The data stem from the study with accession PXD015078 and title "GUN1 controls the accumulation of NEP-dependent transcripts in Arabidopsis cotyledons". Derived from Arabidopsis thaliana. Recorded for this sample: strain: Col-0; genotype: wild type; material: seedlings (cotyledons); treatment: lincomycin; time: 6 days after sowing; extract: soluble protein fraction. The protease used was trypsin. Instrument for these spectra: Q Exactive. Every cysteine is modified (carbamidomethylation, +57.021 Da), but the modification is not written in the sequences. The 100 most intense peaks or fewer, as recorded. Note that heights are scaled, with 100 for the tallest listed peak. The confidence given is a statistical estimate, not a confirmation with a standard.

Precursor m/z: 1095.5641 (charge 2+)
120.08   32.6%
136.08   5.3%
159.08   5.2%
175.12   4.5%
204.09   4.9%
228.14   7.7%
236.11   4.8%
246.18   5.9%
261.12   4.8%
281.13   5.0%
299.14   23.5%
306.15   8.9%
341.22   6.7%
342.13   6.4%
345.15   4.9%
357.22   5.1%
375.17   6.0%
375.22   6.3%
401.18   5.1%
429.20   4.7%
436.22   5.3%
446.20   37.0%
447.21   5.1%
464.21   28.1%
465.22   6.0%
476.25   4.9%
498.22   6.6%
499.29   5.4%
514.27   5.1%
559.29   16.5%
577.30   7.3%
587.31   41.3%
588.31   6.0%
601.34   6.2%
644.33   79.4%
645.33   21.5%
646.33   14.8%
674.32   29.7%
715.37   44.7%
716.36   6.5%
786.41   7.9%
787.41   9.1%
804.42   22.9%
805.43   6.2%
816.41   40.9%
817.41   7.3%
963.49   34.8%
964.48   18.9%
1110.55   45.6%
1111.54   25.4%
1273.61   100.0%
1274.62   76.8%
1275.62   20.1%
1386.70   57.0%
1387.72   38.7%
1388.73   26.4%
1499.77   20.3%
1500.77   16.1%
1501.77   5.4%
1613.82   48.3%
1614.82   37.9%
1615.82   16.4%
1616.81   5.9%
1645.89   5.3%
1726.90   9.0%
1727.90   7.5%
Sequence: TGFSAINLIYFFTAGPDEVK [99%]
Modified residues: none
Calculated monoisotopic mass: 2189.1045 Da
Taxon: Arabidopsis thaliana
Measured neutral mass: 2189.114 Da
Identified fragments:
246.18 → y2
375.22 → y3
587.31 → y5
644.33 → y6
715.37 → y7
816.41 → y8
963.49 → y9
1110.55 → y10
1273.61 → y11
1386.70 → y12
1499.77 → y13
1613.82 → y14
1726.90 → y15
159.08 → b2
306.15 → b3
464.21 → b5
577.30 → b6
804.42 → b8
357.22 → y3-H2O
375.17 → b4-H2O
446.20 → b5-H2O
559.29 → b6-H2O
674.32 → b7-NH3
786.41 → b8-H2O
787.41 → b8-NH3
436.22 → a5
228.14 → internal-IN
341.22 → internal-INL
342.13 → internal-PDE
120.08 → immonium F
136.08 → immonium Y
447.21 → b5-H2O iso1
465.22 → b5 iso1
588.31 → y5 iso1
645.33 → y6 iso1
646.33 → y6 iso2
805.43 → b8 iso1
1274.62 → y11 iso1
1275.62 → y11 iso2
1500.77 → y13 iso1
1501.77 → y13 iso2
1614.82 → y14 iso1
1615.82 → y14 iso2
1727.90 → y15 iso1